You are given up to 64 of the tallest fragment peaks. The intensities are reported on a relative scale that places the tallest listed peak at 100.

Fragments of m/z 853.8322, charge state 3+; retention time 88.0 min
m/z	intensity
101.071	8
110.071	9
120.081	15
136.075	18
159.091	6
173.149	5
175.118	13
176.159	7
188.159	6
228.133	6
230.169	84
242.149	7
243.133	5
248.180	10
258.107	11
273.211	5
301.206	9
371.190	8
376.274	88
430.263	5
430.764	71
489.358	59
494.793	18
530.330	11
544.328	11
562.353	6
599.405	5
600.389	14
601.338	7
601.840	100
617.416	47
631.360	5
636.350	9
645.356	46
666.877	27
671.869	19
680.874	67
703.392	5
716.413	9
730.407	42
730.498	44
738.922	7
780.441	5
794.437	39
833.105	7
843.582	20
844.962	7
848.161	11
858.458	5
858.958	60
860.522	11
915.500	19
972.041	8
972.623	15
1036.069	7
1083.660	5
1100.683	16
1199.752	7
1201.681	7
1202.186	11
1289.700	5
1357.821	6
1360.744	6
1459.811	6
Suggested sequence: [TMT6plex]-ASK[TMT6plex]DQVDSAVQELLQLK[TMT6plex] (prob. 99%)
Precursor error: -5.5 ppm
Bond coverage: 14 of 16
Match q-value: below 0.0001
Protein match: Bifunctional glutamate/proline--tRNA ligase (Eprs1, Q8CGC7)
Protein positions: 923-939
Observed mass: 2558.475 Da
Order not shown by the fragments: S2-D4
Assigned peaks: 376.274 y1, 489.358 y2, 617.416 y3, 730.498 y4, 843.582 y5, 972.623 y6, 1100.683 y7, 1199.752 y8, 1357.821 y10, 301.206 b1, 860.522 b4, 430.764 b4++, 494.793 b5++, 544.328 b6++, 601.840 b7++, 1289.700 b8, 645.356 b8++, 1360.744 b9, 680.874 b9++, 1459.811 b10, 730.407 b10++, 794.437 b11++, 858.958 b12++, 915.500 b13++, 972.041 b14++, 1036.069 b15++, 599.405 y3-H2O, 1083.660 y7-NH3, 636.350 b8-H2O++, 671.869 b9-H2O++, 273.211 a1, 848.161 precursor-NH3+++, 228.133 internal QV, 242.149 internal LQ, 243.133 internal EL, 258.107 internal QE, 371.190 internal QEL, 101.071 imm(Q), 230.169 intact tag

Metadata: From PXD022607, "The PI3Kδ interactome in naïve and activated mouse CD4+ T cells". Sample source (organism): Mus musculus. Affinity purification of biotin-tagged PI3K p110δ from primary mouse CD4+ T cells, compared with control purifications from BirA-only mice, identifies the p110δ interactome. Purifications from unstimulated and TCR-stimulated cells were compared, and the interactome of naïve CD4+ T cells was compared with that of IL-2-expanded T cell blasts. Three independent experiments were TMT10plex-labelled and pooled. Proteolytic enzyme: trypsin. Acquisition details: instrument Q Exactive Plus, fragmentation HCD.